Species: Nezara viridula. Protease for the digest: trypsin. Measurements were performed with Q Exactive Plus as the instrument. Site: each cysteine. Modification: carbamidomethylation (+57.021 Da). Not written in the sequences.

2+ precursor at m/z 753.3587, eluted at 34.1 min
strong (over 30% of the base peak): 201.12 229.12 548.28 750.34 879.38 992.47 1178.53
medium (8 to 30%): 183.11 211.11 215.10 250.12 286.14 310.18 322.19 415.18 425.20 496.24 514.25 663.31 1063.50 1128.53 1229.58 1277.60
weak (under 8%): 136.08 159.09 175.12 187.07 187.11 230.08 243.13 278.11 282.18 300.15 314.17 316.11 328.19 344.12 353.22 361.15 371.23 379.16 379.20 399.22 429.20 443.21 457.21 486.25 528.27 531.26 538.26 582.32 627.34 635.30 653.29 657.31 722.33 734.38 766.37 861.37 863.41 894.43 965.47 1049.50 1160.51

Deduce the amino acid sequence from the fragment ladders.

Given a precursor m/z of 753.3587 and a charge of 2+, the neutral mass equals 1504.703 Da.

y series, C-terminal end first, starting from the mass of water plus a proton (19.018):
y1 175.12: +156.10 = R
y2 322.19: +147.07 = F
y4 548.28: +226.09 = perhaps E + P (order unknown)
y5 663.31: +115.03 = D
y6 750.34: +87.03 = S
y7 879.38: +129.04 = E
y8 992.47: +113.09 = L/I
y9 1063.50: +71.03 = A
y10 1178.53: +115.03 = D
y11 1277.60: +99.07 = V
Gap between the last y ion and the whole peptide (MH+): 228.11 = perhaps D + L/I, or E + V, or M + P (order unknown)

Beginning at a proton (1.007), read the b ions from the N-terminus:
b2 229.12: +228.11 = perhaps D + L/I, or E + V, or M + P (order unknown)
b3 328.19: +99.07 = V
b4 443.21: +115.02 = D
b5 514.25: +71.04 = A
b6 627.34: +113.09 = L/I

These steps get as far as {228.11}VDALESD{226.09}FR, leaving the gaps open. L stands for leucine or isoleucine, which have the same mass.

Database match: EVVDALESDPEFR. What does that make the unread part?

EV weighs 228.111, for the gap of 228.11.
PE weighs 226.095, for the gap of 226.09.
Whole peptide: calculated 1504.705 Da, measured 1504.703.

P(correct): 0.99
Explained peaks: 548.28 (y4), 879.38 (y7), 201.12 (a2), 1178.53 (y10), 229.12 (b2), 992.47 (y8), 750.34 (y6), 1063.50 (y9), 425.20 (b4-18), 1277.60 (y11), 215.10 (VD internal), 286.14 (VDA internal), 322.19 (y2), 496.24 (b5-18), 514.25 (b5), 663.31 (y5), 211.11 (b2-18), 310.18 (b3-18), 429.20 (DALE internal), 443.21 (b4), 175.12 (y1), 861.37 (y7-18), 300.15 (DAL internal), 314.17 (VVD internal), 328.19 (b3), 187.07 (DA internal), 627.34 (b6), 243.13 (LE internal), 486.25 (a5), 399.22 (VDAL internal), 531.26 (y4-17), 187.11 (VD-28 internal)